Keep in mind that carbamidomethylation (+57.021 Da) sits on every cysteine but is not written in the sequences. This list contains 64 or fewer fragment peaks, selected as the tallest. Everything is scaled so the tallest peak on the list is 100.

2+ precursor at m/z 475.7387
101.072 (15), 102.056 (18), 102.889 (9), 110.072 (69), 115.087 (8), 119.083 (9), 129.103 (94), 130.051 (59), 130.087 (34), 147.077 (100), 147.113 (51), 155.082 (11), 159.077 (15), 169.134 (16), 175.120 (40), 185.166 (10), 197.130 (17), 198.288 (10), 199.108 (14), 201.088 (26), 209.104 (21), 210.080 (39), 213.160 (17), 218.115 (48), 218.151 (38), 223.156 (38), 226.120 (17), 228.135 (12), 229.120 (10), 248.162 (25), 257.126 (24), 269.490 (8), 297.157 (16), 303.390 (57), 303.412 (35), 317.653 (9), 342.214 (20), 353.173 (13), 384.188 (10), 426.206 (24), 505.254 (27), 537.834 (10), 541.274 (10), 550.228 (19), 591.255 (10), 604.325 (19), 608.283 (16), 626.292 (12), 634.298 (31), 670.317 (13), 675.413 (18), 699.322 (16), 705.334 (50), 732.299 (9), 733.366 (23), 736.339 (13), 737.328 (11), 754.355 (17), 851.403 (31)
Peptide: VPQAHAEAQ
ID confidence: very strong
Calculated mass: 949.4617 Da
Precursor mass error: +1.2 ppm
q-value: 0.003
Observed mass: 949.463 Da
Cleavage: one end was not made by the enzyme
Stretches of unproven order: A4-A6
Peak assignments:
101.072 15 imm Q
102.056 18 imm E
102.889 9 ?
110.072 69 imm H
115.087 8 ?
119.083 9 ?
129.103 94 ?
130.051 59 y1-17
130.087 34 ?
147.077 100 y1
147.113 51 ?
155.082 11 ?
159.077 15 ?
169.134 16 a2
175.120 40 ?
185.166 10 ?
197.130 17 b2
198.288 10 ?
199.108 14 ?
201.088 26 y2-17
209.104 21 ?
210.080 39 ?
213.160 17 ?
218.115 48 y2
218.151 38 ?
223.156 38 ?
226.120 17 ?
228.135 12 ?
229.120 10 ?
248.162 25 ?
257.126 24 ?
269.490 8 ?
297.157 16 internal-PQA
303.390 57 ?
303.412 35 ?
317.653 9 ?
342.214 20 ?
353.173 13 ?
384.188 10 ?
426.206 24 y8(2+)
505.254 27 internal-PQAHA
537.834 10 ?
541.274 10 ?
550.228 19 ?
591.255 10 ?
604.325 19 b6
608.283 16 y6-18
626.292 12 y6
634.298 31 internal-PQAHAE
670.317 13 ?
675.413 18 ?
699.322 16 ?
705.334 50 ?
732.299 9 ?
733.366 23 b7
736.339 13 y7-18
737.328 11 y7-17
754.355 17 y7
851.403 31 y8

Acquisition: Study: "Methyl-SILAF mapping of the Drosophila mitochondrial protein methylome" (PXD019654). Source organism: Drosophila melanogaster. Proteolytic enzyme: trypsin. Frag. method: HCD.